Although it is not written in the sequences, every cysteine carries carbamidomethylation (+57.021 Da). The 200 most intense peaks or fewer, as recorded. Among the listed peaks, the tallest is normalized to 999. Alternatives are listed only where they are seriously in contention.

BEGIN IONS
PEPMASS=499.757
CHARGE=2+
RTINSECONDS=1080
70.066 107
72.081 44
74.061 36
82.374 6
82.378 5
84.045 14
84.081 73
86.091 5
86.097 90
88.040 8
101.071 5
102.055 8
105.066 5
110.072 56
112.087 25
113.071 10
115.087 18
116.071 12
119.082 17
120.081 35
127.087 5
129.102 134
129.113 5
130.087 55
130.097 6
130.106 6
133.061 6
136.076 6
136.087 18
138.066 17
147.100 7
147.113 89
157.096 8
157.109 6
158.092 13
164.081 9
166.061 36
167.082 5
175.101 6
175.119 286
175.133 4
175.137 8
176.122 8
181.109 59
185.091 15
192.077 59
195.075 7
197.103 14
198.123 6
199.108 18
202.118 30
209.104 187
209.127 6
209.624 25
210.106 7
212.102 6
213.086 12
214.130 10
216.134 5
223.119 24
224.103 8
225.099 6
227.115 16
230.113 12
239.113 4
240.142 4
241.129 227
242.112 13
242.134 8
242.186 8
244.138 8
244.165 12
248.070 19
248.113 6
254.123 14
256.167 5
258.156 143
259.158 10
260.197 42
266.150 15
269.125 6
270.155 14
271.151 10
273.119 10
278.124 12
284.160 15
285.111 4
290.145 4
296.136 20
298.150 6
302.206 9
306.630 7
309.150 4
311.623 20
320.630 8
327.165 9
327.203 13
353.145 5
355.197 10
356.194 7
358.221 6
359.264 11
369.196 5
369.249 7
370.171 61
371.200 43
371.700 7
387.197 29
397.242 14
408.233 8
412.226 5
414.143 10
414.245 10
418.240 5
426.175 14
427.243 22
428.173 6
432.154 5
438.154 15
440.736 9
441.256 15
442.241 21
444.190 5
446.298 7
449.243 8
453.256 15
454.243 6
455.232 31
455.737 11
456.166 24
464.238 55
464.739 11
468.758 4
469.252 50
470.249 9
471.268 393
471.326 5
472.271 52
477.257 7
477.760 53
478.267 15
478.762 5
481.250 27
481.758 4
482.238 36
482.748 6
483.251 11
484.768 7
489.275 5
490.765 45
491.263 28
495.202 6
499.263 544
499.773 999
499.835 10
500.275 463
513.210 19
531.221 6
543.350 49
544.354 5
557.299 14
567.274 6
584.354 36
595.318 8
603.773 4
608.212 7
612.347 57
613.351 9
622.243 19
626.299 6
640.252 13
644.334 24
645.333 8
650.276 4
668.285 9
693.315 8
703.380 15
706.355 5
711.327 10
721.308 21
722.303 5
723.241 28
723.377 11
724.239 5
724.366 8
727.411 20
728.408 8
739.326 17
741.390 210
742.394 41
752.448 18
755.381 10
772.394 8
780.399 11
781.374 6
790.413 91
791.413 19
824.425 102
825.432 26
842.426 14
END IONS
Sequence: AHSCPSVLK
Estimated probability: 0.99
Modifications: only the fixed ones | Backbone bonds with an ion: 8 of 8 | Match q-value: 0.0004 | From protein: Vitamin K-dependent protein S (PROS1, A0A384D6Q6) | Protein positions: 818-826 | Order not shown by the fragments: none
Fragment annotation: 147.113 y1, 260.197 y2, 359.264 y3, 446.298 y4, 543.350 y5, 703.380 y6, 790.413 y7, 464.238 y8++, 209.104 b2, 296.136 b3, 456.166 b4, 640.252 b6, 320.630 b6++, 739.326 b7, 129.102 y1-H2O, 130.087 y1-NH3, 242.186 y2-H2O, 387.197 y7-NH3++, 455.232 y8-H2O++, 278.124 b3-H2O, 438.154 b4-H2O, 622.243 b6-H2O, 311.623 b6-H2O++, 721.308 b7-H2O, 181.109 a2, 428.173 a4, 711.327 a7, 266.150 int PSV-H2O, 284.160 int PSV, 397.242 int PSVL, 432.154 int SCPS, 444.190 int CPSV, 70.066 imm P, 72.081 imm V, 84.081 imm K-NH3, 86.097 imm L/I, 110.072 imm H, 210.106 b2 M+1, 455.737 y8-H2O++ M+1, 464.739 y8++ M+1, 544.354 y5 M+1, 791.413 y7 M+1

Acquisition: Species: Ursus arctos arctos. Recorded for this sample: material: blood plasma (EDTA); extract: 50K MWCO filter permeate. The digestion used trypsin. Tandem mass spectra were obtained on Q Exactive HF by means of HCD fragmentation.